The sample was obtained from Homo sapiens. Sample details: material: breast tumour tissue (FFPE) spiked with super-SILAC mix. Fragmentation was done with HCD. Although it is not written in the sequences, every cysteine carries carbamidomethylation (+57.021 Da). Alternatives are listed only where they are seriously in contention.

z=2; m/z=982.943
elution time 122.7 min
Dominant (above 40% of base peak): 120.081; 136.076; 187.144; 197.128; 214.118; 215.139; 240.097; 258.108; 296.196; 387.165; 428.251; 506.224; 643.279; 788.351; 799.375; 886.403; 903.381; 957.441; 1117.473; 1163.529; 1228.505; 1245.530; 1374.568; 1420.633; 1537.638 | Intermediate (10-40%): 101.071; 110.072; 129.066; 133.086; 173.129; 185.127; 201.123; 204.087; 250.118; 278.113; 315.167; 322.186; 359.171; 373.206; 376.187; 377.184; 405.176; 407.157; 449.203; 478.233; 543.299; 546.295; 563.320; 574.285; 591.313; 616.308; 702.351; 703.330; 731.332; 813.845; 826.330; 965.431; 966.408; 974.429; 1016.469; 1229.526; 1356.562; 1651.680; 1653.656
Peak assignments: immonium Q at 101.071; immonium H at 110.072; immonium F at 120.081; immonium Y at 136.076; int TV-CO at 173.129; a2+ at 187.144; b2-H2O+ at 197.128; int TV at 201.123; int VN at 214.118; b2+ at 215.139; int EQ-H2O at 240.097; int NY-CO at 250.118; int EQ at 258.108; int NY at 278.113; b3-H2O+ at 296.196; int TVN at 315.167; int VNY at 377.184; int NYE at 407.157; b4+ at 428.251; y4+ at 449.203; int TVNY at 478.233; y5+ at 506.224; a5+ at 563.320; b5-NH3+ at 574.285; b5+ at 591.313; y6+ at 643.279; b6-H2O+ at 702.351; b6-NH3+ at 703.330; y8+ at 799.375; y9+ at 886.403; y10+ at 957.441; precursor-NH3++ at 974.429; y11+ at 1117.473; y12-NH3+ at 1228.505; y12+ at 1245.530; y13-H2O+ at 1356.562; y13+ at 1374.568; y14+ at 1537.638; y15+ at 1651.680
Leading candidate: LTVNYEQCASGVHGPEGF
ID confidence: 0.99
Lower-ranked matches: nothing close
PTMs: only the fixed ones; Chemical formula: C85H125N23O29S; Calculated mass: 1963.8734 Da; Matched intensity: 70%; Bond coverage: 12 of 17; Protein: Interferon-induced, double-stranded RNA-activated protein kinase (EIF2AK2, P19525); Position in protein: 114-131; Order not fixed by the main ion series: L1-T2, G11-V12, P15-F18